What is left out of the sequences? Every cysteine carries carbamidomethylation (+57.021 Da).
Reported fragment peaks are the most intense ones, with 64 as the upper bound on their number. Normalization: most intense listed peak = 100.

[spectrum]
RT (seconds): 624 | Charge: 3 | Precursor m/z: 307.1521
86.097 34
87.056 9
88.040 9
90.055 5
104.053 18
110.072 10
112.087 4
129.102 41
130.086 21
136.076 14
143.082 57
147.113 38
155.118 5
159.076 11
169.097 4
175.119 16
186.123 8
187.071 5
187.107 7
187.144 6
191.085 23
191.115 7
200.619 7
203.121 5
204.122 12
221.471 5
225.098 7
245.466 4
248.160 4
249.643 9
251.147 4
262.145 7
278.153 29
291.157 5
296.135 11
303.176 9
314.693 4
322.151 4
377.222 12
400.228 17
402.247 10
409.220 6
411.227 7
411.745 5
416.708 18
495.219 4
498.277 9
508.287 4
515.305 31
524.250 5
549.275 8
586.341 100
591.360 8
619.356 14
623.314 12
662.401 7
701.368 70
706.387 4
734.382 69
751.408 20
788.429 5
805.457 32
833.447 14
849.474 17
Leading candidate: SMDAPSRR
Probability: 99%
PTMs: none; Molecular formula: C35H62N14O13S; Cleavages seen: 5 of 7; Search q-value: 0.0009
Labelled peaks: 88.040 (immonium D) | 104.053 (immonium M) | 112.087 (immonium R-NH3) | 175.119 (y1) | 191.085 (a2) | 249.643 (y4-NH3++) | 416.708 (y7++) | 498.277 (y4-NH3) | 515.305 (y4) | 586.341 (y5) | 701.368 (y6)

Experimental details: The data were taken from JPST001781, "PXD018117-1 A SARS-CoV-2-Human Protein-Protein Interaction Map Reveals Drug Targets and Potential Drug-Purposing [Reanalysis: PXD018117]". The digest was prepared with trypsin. Acquisition was done on Q Exactive Plus.